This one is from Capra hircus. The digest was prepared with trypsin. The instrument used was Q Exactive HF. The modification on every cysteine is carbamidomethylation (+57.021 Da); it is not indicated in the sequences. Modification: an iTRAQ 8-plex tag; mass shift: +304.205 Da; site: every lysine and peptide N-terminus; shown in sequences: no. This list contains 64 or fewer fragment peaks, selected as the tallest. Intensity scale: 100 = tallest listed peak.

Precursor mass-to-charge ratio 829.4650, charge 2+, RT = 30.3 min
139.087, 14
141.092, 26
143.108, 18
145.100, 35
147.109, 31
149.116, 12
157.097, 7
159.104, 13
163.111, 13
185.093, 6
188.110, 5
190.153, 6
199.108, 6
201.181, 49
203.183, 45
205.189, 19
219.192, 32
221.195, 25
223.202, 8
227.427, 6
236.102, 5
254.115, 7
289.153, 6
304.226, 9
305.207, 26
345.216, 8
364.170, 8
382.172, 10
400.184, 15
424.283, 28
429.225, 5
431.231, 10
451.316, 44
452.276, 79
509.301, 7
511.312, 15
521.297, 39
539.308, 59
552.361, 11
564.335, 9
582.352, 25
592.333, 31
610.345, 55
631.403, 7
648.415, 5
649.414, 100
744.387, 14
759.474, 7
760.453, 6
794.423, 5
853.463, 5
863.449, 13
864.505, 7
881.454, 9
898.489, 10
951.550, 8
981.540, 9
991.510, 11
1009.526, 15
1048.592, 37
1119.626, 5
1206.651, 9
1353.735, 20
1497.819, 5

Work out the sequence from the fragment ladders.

The precursor's neutral mass is 1656.915 Da, given m/z 829.4650 and charge 2+.

From the C-terminus, the y series, with water plus one proton (19.018) as its origin:
y1 451.316: +432.298 = K(+304.21)
y2 552.361: +101.045 = T
y3 649.414: +97.053 = P
y5 864.505: +215.091 = tentatively N + T, or Q + S, order unknown
y6 951.550: +87.045 = S
y7 1048.592: +97.042 = P
y8 1119.626: +71.034 = A
y9 1206.651: +87.025 = S
Last y ion to whole peptide (MH+): 451.27 = F with the terminal +304.21

With a proton (1.007) as the starting point, the b ladder from the N-terminus reads:
b1 452.276: +451.269 = F with the terminal +304.21
b2 539.308: +87.032 = S
b3 610.345: +71.037 = A
b5 794.423: +184.078 = tentatively P + S, order unknown
b6 881.454: +87.031 = S
b7 1009.526: +128.072 = Q
Beyond the last b ion, up to the whole peptide (MH+, less water): 630.39 = an unresolved gap

The peptide in the match is FSAPSSQPTK, at 1656.930 Da by calculation.

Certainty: 0.99
What each peak is:
y1: 451.316
y2: 552.361
y3: 649.414
y5: 864.505
y6: 951.550
y7: 1048.592
y8: 1119.626
y9: 1206.651
b1: 452.276
b2: 539.308
b3: 610.345
b5: 794.423
b6: 881.454
b7: 1009.526
y3-H2O: 631.403
y4-H2O: 759.474
y4-NH3: 760.453
b2-H2O: 521.297
b3-H2O: 592.333
b6-H2O: 863.449
b7-H2O: 991.510
a1: 424.283
a2: 511.312
a3: 582.352
a6: 853.463
int PT: 199.108